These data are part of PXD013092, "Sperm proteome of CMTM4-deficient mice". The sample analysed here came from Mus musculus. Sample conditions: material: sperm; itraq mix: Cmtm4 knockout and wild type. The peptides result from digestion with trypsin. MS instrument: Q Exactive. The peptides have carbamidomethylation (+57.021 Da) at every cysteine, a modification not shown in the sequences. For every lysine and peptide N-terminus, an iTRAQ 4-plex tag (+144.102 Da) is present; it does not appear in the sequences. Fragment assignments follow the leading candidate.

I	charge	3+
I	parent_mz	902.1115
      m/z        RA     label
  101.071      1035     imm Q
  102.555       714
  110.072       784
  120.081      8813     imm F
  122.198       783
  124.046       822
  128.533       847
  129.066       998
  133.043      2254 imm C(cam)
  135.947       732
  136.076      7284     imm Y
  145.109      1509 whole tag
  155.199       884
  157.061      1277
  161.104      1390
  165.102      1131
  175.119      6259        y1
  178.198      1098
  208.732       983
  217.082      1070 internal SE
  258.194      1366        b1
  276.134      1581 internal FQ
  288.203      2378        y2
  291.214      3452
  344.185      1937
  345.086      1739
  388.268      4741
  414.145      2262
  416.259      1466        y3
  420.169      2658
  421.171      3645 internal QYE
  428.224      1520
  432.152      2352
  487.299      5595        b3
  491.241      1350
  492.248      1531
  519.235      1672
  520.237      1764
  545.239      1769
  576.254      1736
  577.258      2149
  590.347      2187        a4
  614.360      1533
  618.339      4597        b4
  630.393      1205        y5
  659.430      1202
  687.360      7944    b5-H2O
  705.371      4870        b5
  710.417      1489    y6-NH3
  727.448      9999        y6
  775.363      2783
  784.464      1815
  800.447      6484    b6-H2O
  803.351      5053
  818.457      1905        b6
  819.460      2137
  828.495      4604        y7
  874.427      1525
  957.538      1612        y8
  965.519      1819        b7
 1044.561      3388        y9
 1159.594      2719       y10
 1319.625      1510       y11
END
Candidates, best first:
#1 LTQMSLFQYECDSETPTLQLR, almost certain, 99%
Modifications: only the fixed ones; Calculated monoisotopic mass: 2703.3006 Da; Mass error: +4.5 ppm